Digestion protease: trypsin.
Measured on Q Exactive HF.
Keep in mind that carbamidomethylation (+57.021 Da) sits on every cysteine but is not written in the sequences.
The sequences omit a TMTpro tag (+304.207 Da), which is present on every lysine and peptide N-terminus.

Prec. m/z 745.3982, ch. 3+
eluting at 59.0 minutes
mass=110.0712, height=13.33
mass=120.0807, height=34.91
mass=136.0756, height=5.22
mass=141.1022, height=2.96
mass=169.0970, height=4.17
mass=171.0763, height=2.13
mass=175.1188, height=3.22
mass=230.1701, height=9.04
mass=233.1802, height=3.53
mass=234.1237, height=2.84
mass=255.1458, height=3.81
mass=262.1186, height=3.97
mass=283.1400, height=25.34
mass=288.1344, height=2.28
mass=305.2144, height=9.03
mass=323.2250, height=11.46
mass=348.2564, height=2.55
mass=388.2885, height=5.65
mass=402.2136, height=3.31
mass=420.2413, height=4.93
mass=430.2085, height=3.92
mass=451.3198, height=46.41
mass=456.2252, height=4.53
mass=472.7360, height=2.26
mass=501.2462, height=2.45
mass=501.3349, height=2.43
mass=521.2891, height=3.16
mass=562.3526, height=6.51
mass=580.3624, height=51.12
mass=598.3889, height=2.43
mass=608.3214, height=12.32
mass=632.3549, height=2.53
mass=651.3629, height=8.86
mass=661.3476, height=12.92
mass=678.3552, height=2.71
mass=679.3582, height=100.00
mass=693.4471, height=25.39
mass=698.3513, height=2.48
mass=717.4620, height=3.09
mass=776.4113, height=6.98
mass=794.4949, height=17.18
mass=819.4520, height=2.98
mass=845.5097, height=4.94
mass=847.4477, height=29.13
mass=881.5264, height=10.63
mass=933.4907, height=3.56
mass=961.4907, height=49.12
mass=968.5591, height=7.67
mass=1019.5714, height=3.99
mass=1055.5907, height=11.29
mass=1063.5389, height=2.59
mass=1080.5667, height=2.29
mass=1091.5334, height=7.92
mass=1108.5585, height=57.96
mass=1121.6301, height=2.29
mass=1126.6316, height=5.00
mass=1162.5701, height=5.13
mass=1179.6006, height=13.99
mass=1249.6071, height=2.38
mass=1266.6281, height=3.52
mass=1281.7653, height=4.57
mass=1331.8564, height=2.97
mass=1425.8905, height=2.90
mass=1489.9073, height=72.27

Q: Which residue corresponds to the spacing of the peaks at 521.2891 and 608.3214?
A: gap=87.0323; residue=serine (S); residue mass=87.0320

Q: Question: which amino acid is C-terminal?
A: Lysine (K)

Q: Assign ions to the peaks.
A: 451.3198 = y1 +K | 580.3624 = y2 +E | 693.4471 = y3 +L | 794.4949 = y4 +T | 881.5264 = y5 +S | 968.5591 = y6 +S | 1055.5907 = y7 +S | 1126.6316 = y8 +A | 420.2413 = b1 +D | 521.2891 = b2 +T | 608.3214 = b3 +S | 679.3582 = b4 +A | 776.4113 = b5 +P | 847.4477 = b6 +A | 961.4907 = b7 +N | 1108.5585 = b8 +F | 1179.6006 = b9 +A | 1266.6281 = b10 +S | 562.3526 = y2-18 | 661.3476 = b4-18 | 1091.5334 = b8-17 | 1162.5701 = b9-17 | 1249.6071 = b10-17 | 651.3629 = a4 | 819.4520 = a6 | 933.4907 = a7 | 1080.5667 = a8 | 141.1022 = int. AP-28 | 169.0970 = int. AP | 234.1237 = int. NF-28 | 262.1186 = int. NF | 283.1400 = int. PAN | 430.2085 = int. PANF | 501.2462 = int. PANFA | 120.0807 = imm(F) | 305.2144 = tag ion

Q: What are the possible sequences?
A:
1. DTSAPANFASSSTLEK: secure